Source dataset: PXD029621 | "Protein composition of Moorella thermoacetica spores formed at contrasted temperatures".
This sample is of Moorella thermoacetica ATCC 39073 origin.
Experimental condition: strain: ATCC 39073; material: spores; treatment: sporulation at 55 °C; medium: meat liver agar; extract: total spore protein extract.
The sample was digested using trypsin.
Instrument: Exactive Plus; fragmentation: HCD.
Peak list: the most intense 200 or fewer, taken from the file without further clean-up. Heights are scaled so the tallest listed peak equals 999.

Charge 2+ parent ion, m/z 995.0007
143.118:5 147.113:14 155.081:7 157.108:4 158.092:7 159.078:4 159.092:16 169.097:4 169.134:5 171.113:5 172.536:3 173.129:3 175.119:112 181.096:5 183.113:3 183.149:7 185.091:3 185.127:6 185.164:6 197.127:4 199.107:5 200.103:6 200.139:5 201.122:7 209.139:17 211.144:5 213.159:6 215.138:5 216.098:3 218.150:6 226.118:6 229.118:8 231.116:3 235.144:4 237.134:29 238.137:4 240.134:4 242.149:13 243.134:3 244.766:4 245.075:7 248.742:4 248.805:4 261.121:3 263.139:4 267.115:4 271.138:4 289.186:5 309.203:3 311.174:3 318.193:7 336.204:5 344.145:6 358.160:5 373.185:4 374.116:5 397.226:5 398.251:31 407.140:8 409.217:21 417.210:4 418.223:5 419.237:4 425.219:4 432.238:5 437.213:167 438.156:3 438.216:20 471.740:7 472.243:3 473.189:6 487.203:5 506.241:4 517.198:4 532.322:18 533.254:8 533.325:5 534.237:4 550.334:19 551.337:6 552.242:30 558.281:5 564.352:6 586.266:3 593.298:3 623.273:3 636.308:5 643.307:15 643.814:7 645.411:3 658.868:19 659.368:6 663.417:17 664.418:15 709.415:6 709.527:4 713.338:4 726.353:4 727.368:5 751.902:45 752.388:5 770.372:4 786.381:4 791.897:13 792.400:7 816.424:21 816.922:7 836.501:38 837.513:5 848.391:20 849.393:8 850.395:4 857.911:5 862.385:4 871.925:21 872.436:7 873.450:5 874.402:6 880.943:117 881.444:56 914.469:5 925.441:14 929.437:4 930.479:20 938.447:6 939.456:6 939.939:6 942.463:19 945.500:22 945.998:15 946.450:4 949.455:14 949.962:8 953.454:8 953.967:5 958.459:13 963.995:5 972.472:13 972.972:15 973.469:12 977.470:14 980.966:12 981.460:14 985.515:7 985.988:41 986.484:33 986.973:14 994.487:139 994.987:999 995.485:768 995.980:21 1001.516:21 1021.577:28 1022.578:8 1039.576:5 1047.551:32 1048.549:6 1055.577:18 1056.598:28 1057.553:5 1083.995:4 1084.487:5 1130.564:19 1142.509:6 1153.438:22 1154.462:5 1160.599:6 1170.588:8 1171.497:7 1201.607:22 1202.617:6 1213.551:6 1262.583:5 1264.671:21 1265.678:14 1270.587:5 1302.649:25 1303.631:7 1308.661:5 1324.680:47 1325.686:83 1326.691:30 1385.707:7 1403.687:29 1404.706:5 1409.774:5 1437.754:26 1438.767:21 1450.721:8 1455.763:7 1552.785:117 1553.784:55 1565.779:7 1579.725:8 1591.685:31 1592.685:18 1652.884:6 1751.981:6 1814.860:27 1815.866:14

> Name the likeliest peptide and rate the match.
LDEEGERIPLTIADFDR
P(correct): 0.98

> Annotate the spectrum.
437.213 y3
1552.785 b14
880.943 y15(2+)
175.119 y1
881.444 y15(2+) 13C
1553.784 b14 13C
751.902 y13(2+)
985.988 precursor-18(2+)
986.484 precursor-18(2+) 13C
1047.551 y9
552.242 y4
1814.860 b16
1437.754 b13
816.424 y14(2+)
871.925 y15-18(2+)
1438.767 b13 13C
438.216 y3 13C
658.868 y11(2+)
942.463 b8
1815.866 b16 13C
229.118 b2
245.075 DE internal
183.149 IP-28 internal
201.122 a2
158.092 y1-17
816.922 y14(2+) 13C
659.368 y11(2+) 13C
938.447 y16(2+)
185.127 IA internal
1048.549 y9 13C
211.144 IP internal
487.203 b4
215.138 LT internal
358.160 b3
374.116 DEE internal
197.127 LT-18 internal
929.437 y16-18(2+)
157.108 y1-18
534.237 y4-18
623.273 y5